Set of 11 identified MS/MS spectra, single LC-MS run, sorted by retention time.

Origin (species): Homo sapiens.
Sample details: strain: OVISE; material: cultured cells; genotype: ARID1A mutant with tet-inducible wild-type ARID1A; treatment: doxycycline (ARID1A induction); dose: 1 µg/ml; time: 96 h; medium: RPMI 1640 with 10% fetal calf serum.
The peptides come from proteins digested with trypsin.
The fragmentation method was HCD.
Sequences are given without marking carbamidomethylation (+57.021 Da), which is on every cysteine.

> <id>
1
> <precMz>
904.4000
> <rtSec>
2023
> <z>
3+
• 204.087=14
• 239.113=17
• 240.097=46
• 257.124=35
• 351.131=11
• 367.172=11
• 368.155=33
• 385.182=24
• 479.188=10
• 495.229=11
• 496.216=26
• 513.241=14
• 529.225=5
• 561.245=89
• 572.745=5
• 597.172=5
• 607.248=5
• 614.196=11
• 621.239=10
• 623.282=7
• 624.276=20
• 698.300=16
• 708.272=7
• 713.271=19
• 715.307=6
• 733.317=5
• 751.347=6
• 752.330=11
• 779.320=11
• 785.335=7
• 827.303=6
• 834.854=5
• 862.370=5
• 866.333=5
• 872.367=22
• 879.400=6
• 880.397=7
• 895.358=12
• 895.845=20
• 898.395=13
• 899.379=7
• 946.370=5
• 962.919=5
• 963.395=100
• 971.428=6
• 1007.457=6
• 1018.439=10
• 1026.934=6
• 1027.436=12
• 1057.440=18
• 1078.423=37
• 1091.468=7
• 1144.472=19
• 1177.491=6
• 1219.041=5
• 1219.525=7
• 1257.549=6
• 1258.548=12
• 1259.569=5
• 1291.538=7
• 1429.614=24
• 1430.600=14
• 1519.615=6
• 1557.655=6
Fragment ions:
| m/z | ion |
|---|---|
| 561.25 | y4 |
| 698.30 | y5 |
| 785.34 | y6 |
| 872.37 | y7 |
| 1057.44 | y9 |
| 529.23 | y9^2 |
| 1144.47 | y10 |
| 572.75 | y10^2 |
| 1257.55 | y11 |
| 1429.61 | y13 |
| 715.31 | y13^2 |
| 1557.66 | y14 |
| 971.43 | y17^2 |
| 257.12 | b2 |
| 385.18 | b3 |
| 513.24 | b4 |
| 834.85 | y15-17^2 |
| 962.92 | y17-17^2 |
| 1026.93 | y18-17^2 |
| 1219.04 | y21-17^2 |
| 239.11 | b2-18 |
| 240.10 | b2-17 |
| 367.17 | b3-18 |
| 368.16 | b3-17 |
| 495.23 | b4-18 |
| 496.22 | b4-17 |
| 623.28 | b5-18 |
| 624.28 | b5-17 |
| 751.35 | b6-18 |
| 752.33 | b6-17 |
| 879.40 | b7-18 |
| 880.40 | b7-17 |
| 1007.46 | b8-18 |
| 898.40 | prec-17^3 |
| 1027.44 | y18-17^2 M+1 |
| 1258.55 | y11 M+1 |
Interpretation: QQQQQQQQQQGDLSGQSSHPCER via the M+1 peak (85%)

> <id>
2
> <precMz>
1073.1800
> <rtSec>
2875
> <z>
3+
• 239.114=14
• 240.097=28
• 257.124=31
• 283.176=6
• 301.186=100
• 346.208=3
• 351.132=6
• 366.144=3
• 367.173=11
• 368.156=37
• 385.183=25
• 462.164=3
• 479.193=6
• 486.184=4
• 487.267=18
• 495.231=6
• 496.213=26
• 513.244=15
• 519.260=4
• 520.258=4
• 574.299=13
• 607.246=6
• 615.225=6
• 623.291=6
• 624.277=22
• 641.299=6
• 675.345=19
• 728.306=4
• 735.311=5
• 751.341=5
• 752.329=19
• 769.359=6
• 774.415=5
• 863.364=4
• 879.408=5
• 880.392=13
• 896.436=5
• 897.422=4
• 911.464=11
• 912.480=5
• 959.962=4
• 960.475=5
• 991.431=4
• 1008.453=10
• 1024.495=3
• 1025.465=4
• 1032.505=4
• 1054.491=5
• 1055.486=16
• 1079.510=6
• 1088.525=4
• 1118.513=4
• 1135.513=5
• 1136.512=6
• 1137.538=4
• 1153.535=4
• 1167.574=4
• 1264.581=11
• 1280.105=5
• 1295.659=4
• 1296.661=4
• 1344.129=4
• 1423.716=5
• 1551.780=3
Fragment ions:
| m/z | ion |
|---|---|
| 301.19 | y3 |
| 487.27 | y4 |
| 574.30 | y5 |
| 675.35 | y6 |
| 774.42 | y7 |
| 911.46 | y8 |
| 1167.57 | y10 |
| 1295.66 | y11 |
| 1423.72 | y12 |
| 1551.78 | y13 |
| 1032.51 | y17^2 |
| 257.12 | b2 |
| 385.18 | b3 |
| 513.24 | b4 |
| 641.30 | b5 |
| 769.36 | b6 |
| 897.42 | b7 |
| 1025.47 | b8 |
| 1153.54 | b9 |
| 283.18 | y3-18 |
| 959.96 | y16-17^2 |
| 1280.11 | y21-17^2 |
| 1344.13 | y22-17^2 |
| 239.11 | b2-18 |
| 240.10 | b2-17 |
| 367.17 | b3-18 |
| 368.16 | b3-17 |
| 495.23 | b4-18 |
| 496.21 | b4-17 |
| 623.29 | b5-18 |
| 624.28 | b5-17 |
| 751.34 | b6-18 |
| 752.33 | b6-17 |
| 879.41 | b7-18 |
| 880.39 | b7-17 |
| 1008.45 | b8-17 |
| 1135.51 | b9-18 |
| 1136.51 | b9-17 |
| 1264.58 | b10-17 |
| 1296.66 | y11 M+1 |
Interpretation: QQQQQQQQQQQQQQQQQQHVTSWPGK via the M+1 peak (85%)

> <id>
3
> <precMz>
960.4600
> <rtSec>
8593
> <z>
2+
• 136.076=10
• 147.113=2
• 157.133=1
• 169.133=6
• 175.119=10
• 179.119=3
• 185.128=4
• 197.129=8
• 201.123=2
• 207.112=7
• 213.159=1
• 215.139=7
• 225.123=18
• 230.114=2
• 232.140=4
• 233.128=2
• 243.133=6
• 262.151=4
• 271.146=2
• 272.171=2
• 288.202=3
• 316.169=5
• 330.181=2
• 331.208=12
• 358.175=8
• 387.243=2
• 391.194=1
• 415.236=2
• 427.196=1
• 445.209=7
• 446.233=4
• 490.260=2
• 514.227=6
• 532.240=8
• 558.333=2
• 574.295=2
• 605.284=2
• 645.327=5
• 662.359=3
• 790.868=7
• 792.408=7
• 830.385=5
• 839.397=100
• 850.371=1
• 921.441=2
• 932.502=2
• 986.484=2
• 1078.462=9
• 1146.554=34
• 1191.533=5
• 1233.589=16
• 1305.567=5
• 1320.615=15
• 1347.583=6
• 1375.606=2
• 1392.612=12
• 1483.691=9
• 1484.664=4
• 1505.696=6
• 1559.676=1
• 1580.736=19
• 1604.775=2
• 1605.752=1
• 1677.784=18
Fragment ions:
| m/z | ion |
|---|---|
| 175.12 | y1 |
| 232.14 | y2 |
| 331.21 | y3 |
| 446.23 | y4 |
| 574.30 | y5 |
| 645.33 | y6 |
| 792.41 | y7 |
| 921.44 | y8 |
| 1146.55 | y10 |
| 1233.59 | y11 |
| 1320.62 | y12 |
| 1483.69 | y13 |
| 1580.74 | y14 |
| 790.87 | y14^2 |
| 1677.78 | y15 |
| 839.40 | y15^2 |
| 243.13 | b2 |
| 830.39 | y15-18^2 |
| 225.12 | b2-18 |
| 215.14 | a2 |
| 358.18 | int PPY |
| 445.21 | int SPPY |
| 532.24 | int PPYSS |
| 136.08 | imm Y |
Interpretation: (ac)-LSPPYSSPQEFAQDVGR (99%)

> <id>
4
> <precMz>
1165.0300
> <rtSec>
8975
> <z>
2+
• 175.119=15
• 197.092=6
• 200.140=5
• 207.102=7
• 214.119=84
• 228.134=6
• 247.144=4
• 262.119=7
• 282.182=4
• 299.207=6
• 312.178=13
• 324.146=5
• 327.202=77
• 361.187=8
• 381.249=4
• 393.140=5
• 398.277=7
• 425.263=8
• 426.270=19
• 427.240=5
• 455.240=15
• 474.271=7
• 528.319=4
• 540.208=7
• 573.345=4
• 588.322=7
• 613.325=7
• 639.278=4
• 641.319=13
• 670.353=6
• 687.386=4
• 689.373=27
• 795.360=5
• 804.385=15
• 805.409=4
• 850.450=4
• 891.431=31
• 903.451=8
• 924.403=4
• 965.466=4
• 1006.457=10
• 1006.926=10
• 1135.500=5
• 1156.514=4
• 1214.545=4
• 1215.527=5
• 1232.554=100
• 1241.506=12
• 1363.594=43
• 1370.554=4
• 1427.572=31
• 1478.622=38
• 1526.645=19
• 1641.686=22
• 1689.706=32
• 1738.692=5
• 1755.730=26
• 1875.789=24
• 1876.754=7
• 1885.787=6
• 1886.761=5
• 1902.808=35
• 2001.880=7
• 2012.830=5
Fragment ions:
| m/z | ion |
|---|---|
| 175.12 | y1 |
| 312.18 | y2 |
| 425.26 | y3 |
| 588.32 | y4 |
| 689.37 | y5 |
| 891.43 | y7 |
| 1006.46 | y8 |
| 1135.50 | y9 |
| 1232.55 | y10 |
| 1363.59 | y11 |
| 1478.62 | y12 |
| 1641.69 | y13 |
| 1755.73 | y14 |
| 1902.81 | y15 |
| 2001.88 | y16 |
| 214.12 | b2 |
| 327.20 | b3 |
| 426.27 | b4 |
| 573.35 | b5 |
| 687.39 | b6 |
| 850.45 | b7 |
| 965.47 | b8 |
| 1214.55 | y10-18 |
| 1215.53 | y10-17 |
| 1738.69 | y14-17 |
| 197.09 | b2-17 |
| 670.35 | b6-17 |
| 1885.79 | b16-18 |
| 299.21 | a3 |
| 398.28 | a4 |
| 200.14 | int NI-28 |
| 228.13 | int NI |
| 247.14 | int VF |
| 262.12 | int FN |
| 361.19 | int VFN |
| 393.14 | int NYD |
| 474.27 | int NIVF |
| 540.21 | int FNYD |
Interpretation: VNIVFNYDMPEDSDTYLHR via the M+1 peak (90%)

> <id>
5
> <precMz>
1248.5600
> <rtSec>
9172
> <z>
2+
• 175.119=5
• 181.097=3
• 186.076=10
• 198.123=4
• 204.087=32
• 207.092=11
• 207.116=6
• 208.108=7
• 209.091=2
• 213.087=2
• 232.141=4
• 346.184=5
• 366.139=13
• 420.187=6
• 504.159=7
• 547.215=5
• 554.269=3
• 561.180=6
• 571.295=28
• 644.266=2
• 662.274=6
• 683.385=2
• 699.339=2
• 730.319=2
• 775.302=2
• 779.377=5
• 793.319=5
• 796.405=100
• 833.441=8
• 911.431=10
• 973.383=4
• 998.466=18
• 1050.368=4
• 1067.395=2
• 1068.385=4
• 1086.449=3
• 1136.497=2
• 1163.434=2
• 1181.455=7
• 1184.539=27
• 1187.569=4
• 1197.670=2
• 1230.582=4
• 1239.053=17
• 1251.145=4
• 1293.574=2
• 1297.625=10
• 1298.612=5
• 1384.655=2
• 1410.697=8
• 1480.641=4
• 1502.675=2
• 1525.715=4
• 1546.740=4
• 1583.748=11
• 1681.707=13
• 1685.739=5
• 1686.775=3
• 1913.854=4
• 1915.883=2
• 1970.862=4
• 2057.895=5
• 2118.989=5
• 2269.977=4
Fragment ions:
| m/z | ion |
|---|---|
| 175.12 | y1 |
| 232.14 | y2 |
| 346.18 | y3 |
| 571.30 | y5 |
| 796.41 | y7 |
| 911.43 | y8 |
| 998.47 | y9 |
| 1184.54 | y10 |
| 1297.63 | y11 |
| 1410.70 | y12 |
| 1525.72 | y13 |
| 1685.74 | y14 |
| 1913.85 | y16 |
| 1970.86 | y17 |
| 2057.90 | y18 |
| 2269.98 | y20 |
| 554.27 | y5-17 |
| 779.38 | y7-17 |
| 208.11 | b2-18 |
| 209.09 | b2-17 |
| 420.19 | b4-18 |
| 662.27 | b7-17 |
| 793.32 | b8-17 |
| 1067.40 | b10-18 |
| 1068.39 | b10-17 |
| 1181.46 | b11-17 |
| 1293.57 | b12-18 |
| 1480.64 | b13-17 |
| 1681.71 | b15-18 |
| 198.12 | a2 |
| 1239.05 | prec-18^2 |
| 213.09 | int PD |
| 504.16 | int PMCD |
| 730.32 | int PMCDLL |
Interpretation: QPPDSGPMCDLLWSDPQPQNGR via the M+1 peak (90%)

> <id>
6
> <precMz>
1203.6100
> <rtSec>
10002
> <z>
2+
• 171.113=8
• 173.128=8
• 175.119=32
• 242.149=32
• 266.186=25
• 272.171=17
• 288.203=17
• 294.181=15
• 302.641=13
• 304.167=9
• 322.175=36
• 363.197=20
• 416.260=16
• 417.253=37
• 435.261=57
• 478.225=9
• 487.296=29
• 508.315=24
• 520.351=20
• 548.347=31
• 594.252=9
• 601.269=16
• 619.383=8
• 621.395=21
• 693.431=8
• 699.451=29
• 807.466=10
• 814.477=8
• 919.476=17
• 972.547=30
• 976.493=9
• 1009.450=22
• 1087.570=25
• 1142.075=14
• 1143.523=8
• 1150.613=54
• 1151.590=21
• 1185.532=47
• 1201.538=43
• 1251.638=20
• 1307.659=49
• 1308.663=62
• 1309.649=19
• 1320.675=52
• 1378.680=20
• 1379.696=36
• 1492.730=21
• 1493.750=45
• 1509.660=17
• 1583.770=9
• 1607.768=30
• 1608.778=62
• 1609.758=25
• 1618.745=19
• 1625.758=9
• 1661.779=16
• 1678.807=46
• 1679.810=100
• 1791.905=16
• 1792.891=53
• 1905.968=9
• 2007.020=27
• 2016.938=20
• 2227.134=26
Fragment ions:
| m/z | ion |
|---|---|
| 175.12 | y1 |
| 288.20 | y2 |
| 416.26 | y3 |
| 487.30 | y4 |
| 699.45 | y6 |
| 814.48 | y7 |
| 972.55 | y9 |
| 1087.57 | y10 |
| 1307.66 | y12 |
| 1378.68 | y13 |
| 1492.73 | y14 |
| 1607.77 | y15 |
| 1678.81 | y16 |
| 1791.91 | y17 |
| 1661.78 | y16-17 |
| 1308.66 | y12 M+1 |
Interpretation: (carb)-M(ox)LPTIIADNAGYDSADLVAQLR (99%)

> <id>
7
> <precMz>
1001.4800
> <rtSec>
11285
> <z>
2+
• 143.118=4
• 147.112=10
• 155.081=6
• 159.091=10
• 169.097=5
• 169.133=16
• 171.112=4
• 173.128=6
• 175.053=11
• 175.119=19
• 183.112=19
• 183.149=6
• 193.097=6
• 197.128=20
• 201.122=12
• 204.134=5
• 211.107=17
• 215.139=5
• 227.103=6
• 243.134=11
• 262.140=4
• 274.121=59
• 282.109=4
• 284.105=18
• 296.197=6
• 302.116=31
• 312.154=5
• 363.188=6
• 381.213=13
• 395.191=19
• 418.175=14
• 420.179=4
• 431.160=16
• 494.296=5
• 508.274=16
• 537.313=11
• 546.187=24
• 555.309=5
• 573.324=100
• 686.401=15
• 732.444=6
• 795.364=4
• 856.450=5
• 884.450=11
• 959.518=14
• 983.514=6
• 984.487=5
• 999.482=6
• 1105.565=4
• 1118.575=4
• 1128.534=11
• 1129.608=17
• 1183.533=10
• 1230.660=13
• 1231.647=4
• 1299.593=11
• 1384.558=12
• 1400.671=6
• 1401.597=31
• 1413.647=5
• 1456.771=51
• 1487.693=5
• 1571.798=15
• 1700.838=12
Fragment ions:
| m/z | ion |
|---|---|
| 147.11 | y1 |
| 262.14 | y2 |
| 363.19 | y3 |
| 573.32 | y5 |
| 686.40 | y6 |
| 959.52 | y8 |
| 1230.66 | y11 |
| 1456.77 | y13 |
| 1571.80 | y14 |
| 1700.84 | y15 |
| 302.12 | b2 |
| 431.16 | b3 |
| 546.19 | b4 |
| 555.31 | y5-18 |
| 284.11 | b2-18 |
| 175.05 | a1 |
| 274.12 | a2 |
| 143.12 | int GL-28 |
| 171.11 | int GL |
| 197.13 | int LT-18 |
| 215.14 | int LT |
| 227.10 | int PE |
Interpretation: (ac)-CVEDPETGLCLLPLTDK (99%)

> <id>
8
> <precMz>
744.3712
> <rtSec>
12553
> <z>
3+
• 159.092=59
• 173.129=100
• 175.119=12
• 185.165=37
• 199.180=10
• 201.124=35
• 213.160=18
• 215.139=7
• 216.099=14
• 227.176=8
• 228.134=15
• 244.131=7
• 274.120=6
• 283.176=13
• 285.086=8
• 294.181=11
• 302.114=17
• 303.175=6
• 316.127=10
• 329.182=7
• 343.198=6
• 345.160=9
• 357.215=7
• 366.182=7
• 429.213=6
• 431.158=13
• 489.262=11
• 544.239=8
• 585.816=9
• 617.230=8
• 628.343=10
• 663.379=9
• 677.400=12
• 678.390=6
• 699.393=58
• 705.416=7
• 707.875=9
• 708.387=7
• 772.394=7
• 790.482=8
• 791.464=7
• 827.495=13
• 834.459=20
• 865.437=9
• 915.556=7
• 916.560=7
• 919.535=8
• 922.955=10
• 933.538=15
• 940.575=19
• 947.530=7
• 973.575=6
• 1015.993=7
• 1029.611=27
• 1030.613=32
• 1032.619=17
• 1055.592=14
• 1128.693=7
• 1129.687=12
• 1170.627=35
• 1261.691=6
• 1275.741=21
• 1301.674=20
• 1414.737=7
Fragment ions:
| m/z | ion |
|---|---|
| 175.12 | y1 |
| 303.18 | y2 |
| 489.26 | y3 |
| 699.39 | y5 |
| 827.50 | y6 |
| 940.58 | y7 |
| 1055.59 | y8 |
| 1170.63 | y9 |
| 585.82 | y9^2 |
| 1301.67 | y10 |
| 1414.74 | y11 |
| 707.88 | y11^2 |
| 772.39 | y12^2 |
| 865.44 | y13^2 |
| 922.96 | y14^2 |
| 1015.99 | y15^2 |
| 201.12 | b2 |
| 173.13 | a2 |
| 274.12 | int WD-28 |
| 302.11 | int WD |
| 316.13 | int WE |
| 357.22 | int DIK |
| 429.21 | int WEL |
| 431.16 | int DWE |
| 544.24 | int DWEL |
| 159.09 | imm W |
Interpretation: TVWDWELMN(deam)DIKPIWQR (99%)

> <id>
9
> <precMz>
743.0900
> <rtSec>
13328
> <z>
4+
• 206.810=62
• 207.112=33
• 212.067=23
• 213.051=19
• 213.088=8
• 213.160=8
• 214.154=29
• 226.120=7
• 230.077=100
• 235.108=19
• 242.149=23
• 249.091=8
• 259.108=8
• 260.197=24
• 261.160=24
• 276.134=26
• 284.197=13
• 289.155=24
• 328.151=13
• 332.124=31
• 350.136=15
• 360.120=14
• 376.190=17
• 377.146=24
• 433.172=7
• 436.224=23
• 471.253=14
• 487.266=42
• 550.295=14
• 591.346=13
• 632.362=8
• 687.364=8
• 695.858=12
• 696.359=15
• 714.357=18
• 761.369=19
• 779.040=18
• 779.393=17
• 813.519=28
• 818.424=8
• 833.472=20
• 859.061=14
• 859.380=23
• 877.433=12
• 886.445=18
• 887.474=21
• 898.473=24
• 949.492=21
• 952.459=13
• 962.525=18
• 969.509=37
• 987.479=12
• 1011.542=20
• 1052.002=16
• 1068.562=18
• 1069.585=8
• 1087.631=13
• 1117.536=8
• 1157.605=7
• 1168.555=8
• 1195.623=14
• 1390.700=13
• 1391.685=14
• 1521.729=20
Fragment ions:
| m/z | ion |
|---|---|
| 260.20 | y2 |
| 591.35 | y5 |
| 833.47 | y7 |
| 962.53 | y8 |
| 550.30 | y9^2 |
| 1390.70 | y12 |
| 695.86 | y12^2 |
| 1521.73 | y13 |
| 761.37 | y13^2 |
| 886.45 | y15^2 |
| 987.48 | y17^2 |
| 1052.00 | y18^2 |
| 1117.54 | y19^2 |
| 779.04 | y20^3 |
| 230.08 | b2 |
| 377.15 | b3 |
| 877.43 | y15-18^2 |
| 212.07 | b2-18 |
| 213.05 | b2-17 |
| 360.12 | b3-17 |
| 332.12 | int MEA |
| 433.17 | int TMEA |
| 696.36 | y12^2 M+1 |
Interpretation: DNFQETMEAMHIMGFSHEEILSMLK via the M+1 peak (90%)

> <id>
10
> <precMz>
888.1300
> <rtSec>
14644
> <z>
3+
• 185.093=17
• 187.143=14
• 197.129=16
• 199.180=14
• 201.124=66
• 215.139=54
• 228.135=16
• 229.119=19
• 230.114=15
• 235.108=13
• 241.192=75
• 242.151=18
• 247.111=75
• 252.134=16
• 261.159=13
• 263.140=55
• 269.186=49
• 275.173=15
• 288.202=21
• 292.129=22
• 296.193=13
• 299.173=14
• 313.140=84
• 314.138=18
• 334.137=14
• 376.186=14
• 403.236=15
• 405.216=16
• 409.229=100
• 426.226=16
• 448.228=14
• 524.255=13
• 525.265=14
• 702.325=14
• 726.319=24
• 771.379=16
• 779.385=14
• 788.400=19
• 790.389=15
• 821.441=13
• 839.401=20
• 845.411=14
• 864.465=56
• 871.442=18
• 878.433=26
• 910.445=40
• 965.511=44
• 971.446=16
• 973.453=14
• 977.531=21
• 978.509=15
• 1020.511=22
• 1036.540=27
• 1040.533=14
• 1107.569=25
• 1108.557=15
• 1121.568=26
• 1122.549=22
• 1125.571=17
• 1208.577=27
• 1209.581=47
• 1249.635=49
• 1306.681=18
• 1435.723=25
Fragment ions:
| m/z | ion |
|---|---|
| 409.23 | y3 |
| 524.26 | y4 |
| 864.47 | y8 |
| 965.51 | y9 |
| 1036.54 | y10 |
| 1306.68 | y13 |
| 1435.72 | y14 |
| 1040.53 | y20^2 |
| 771.38 | b7 |
| 228.14 | int GGI |
| 230.11 | int ATG |
Interpretation: (carb)-LISPESTVMLLEAQAATGGIIDPHR (90%)

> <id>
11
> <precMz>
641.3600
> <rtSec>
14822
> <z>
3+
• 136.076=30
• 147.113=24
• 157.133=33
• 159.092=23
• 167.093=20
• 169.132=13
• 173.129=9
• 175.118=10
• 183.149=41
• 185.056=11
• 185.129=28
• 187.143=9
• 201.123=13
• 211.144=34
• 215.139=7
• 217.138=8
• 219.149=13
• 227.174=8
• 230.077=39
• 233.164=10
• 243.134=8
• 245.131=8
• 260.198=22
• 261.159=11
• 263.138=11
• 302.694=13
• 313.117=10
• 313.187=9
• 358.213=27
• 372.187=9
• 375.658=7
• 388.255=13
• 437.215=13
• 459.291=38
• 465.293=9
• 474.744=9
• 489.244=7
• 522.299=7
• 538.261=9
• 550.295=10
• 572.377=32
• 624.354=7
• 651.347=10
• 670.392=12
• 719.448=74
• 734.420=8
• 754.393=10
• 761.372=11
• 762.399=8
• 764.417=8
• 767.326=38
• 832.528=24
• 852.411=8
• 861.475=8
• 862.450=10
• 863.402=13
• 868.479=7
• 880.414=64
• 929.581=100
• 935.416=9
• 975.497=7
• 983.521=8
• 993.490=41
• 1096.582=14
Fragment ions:
| m/z | ion |
|---|---|
| 147.11 | y1 |
| 260.20 | y2 |
| 388.26 | y3 |
| 459.29 | y4 |
| 572.38 | y5 |
| 719.45 | y6 |
| 832.53 | y7 |
| 929.58 | y8 |
| 465.29 | y8^2 |
| 767.33 | b6 |
| 880.41 | b7 |
| 993.49 | b8 |
| 375.66 | b6-17^2 |
| 157.13 | int LA-28 |
| 183.15 | int LP-28 |
| 185.13 | int LA |
| 187.14 | int TI-28 |
| 211.14 | int LP |
| 215.14 | int TI |
| 227.17 | int LL |
| 233.16 | int LF-28 |
| 243.13 | int IE |
| 261.16 | int LF |
| 313.19 | int LAQ |
| 358.21 | int PLF |
| 670.39 | int PLFLAQ |
Interpretation: (carb)-ENTIEHLLPLFLAQLK (99%)